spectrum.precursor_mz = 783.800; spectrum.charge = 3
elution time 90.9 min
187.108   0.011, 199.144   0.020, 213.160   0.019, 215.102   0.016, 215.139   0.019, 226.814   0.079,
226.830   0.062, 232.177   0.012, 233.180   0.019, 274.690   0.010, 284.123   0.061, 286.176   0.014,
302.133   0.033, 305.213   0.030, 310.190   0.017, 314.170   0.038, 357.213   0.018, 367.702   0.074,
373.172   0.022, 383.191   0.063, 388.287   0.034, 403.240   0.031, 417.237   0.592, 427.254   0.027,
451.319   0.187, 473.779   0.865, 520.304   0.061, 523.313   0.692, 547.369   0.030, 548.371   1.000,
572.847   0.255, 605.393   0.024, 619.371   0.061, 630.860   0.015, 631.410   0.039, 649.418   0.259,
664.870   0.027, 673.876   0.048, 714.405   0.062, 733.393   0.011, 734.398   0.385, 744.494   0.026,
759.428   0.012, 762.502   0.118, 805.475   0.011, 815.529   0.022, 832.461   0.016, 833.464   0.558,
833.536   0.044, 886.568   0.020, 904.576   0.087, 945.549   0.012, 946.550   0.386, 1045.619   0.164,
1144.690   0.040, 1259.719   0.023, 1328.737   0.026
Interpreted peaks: 187.11 (int(SV)); 199.14 (int(VV)); 213.16 (int(VI)); 215.10 (int(VD)); 215.14 (int(LT)); 274.69 (y2++); 284.12 (int(VDS-H2O)); 286.18 (int(ALT)); 302.13 (int(VDS)); 305.21 (whole tag); 314.17 (int(VDV)); 357.21 (int(AALT)); 373.17 (int(DSVA)); 427.25 (int(VDVI)); 451.32 (y1); 520.30 (b3); 548.37 (y2); 619.37 (b4); 631.41 (y3-H2O); 649.42 (y3); 734.40 (b5); 744.49 (y4-H2O); 762.50 (y4); 805.48 (a6); 815.53 (y5-H2O); 833.46 (b6); 833.54 (y5); 886.57 (y6-H2O); 904.58 (y6); 946.55 (b7); 1045.62 (b8); 1144.69 (b9); 1259.72 (b10); 1328.74 (b11-H2O)
Ranking:
1. [TMTpro]-SGAVDVIVVDSVAALTPK[TMTpro] (secure)
Modifications: a TMTpro tag on the N-terminus and a TMTpro tag on K18
Molecular formula: C93[13C]14H183N21[15N]4O32
Calculated monoisotopic mass: 2348.3812 Da
Matched intensity: 56%
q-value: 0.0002
Neutral mass: 2348.378 Da

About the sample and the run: Proteins were proteolysed with trypsin. For these measurements the instrument was Orbitrap Fusion Lumos.